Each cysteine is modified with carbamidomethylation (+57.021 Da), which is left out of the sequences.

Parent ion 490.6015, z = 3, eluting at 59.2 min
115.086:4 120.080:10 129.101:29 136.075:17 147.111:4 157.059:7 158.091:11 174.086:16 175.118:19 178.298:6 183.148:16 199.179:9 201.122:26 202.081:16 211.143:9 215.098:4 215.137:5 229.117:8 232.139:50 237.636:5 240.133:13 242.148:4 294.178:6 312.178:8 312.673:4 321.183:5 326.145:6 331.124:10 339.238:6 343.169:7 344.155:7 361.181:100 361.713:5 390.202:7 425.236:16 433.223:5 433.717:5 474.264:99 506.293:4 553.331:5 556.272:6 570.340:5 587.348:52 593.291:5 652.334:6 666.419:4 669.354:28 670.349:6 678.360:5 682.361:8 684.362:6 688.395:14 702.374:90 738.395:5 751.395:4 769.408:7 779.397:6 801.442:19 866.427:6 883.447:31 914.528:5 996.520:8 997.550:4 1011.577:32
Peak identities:
175.118  y1+
232.139  y2+
361.181  y3+
474.264  y4+
237.636  y4++
587.348  y5+
294.178  y5++
702.374  y6+
801.442  y7+
914.528  y8+
1011.577  y9+
506.293  y9++
570.340  y10++
202.081  b2+
331.124  b3+
556.272  b5+
669.354  b6+
883.447  b8+
158.091  y1-NH3+
343.169  y3-H2O+
344.155  y3-NH3+
684.362  y6-H2O+
751.395  b7-NH3+
866.427  b8-NH3+
433.223  b8-H2O++
433.717  b8-NH3++
174.086  a2+
183.148  internal PI-CO
201.122  internal DL-CO
211.143  internal PI
229.117  internal DL
339.238  internal KPI
425.236  internal PIVD
Peptide candidates:
- NSEKPIVDLIEGR, 0.99
Modifications: none
Theoretical neutral mass: 1468.7886 Da
Mass error: -4.0 ppm
Cleavages seen: 11 of 12
Precursor neutral mass: 1468.783 Da
Order taken from the database: N1-S2

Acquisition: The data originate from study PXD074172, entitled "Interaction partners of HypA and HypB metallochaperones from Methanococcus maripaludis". Organism(s): Methanococcus maripaludis. Sample details: material: Strep-Tactin affinity-purified protein complexes. Proteolytic enzyme: trypsin. Instrument of acquisition: Orbitrap Fusion Lumos.